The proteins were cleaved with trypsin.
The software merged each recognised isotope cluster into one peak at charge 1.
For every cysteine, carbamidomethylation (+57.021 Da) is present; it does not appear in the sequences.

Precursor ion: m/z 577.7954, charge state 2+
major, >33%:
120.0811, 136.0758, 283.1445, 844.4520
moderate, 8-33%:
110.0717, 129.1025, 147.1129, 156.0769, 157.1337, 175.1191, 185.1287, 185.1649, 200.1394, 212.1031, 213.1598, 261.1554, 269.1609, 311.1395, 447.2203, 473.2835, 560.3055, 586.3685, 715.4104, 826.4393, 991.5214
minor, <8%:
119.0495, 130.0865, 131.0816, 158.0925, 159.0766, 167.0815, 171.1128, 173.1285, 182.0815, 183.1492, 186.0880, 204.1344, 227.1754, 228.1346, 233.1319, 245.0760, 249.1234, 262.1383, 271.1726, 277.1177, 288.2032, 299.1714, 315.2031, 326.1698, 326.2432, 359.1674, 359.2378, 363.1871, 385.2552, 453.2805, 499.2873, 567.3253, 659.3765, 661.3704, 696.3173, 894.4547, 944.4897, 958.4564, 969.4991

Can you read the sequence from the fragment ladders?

Taking the precursor at m/z 577.7954 with its charge of 2+, we get a neutral mass of 1153.576 Da.

y ladder, starting at 19.018 for water plus a proton, read from the C-terminus:
y1 175.1191: +156.1013 = R
y2 288.2032: +113.0841 = L/I
y3 359.2378: +71.0346 = A
y4 473.2835: +114.0457 = N
y5 586.3685: +113.0850 = L/I
y6 715.4104: +129.0419 = E
y7 844.4520: +129.0416 = E
y8 991.5214: +147.0694 = F
Last y -> MH+ (whole peptide): 163.06 = Y

The match is the peptide YFEELNAIR. Its calculated mass is 1153.577 Da. Caveat: nothing in these steps tells L from I.

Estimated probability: 99%
Fragment ions: y1 175.1191 | y2 288.2032 | y3 359.2378 | y4 473.2835 | y5 586.3685 | y6 715.4104 | y7 844.4520 | y8 991.5214 | b2 311.1395 | y1-NH3 158.0925 | y7-H2O 826.4393 | a2 283.1445 | internal-AI-CO 157.1337 | internal-AI 185.1287 | internal-NA 186.0880 | internal-LN-CO 200.1394 | internal-LN 228.1346 | internal-FE-CO 249.1234 | internal-FE 277.1177 | internal-LNA 299.1714 | imm F 120.0811 | imm Y 136.0758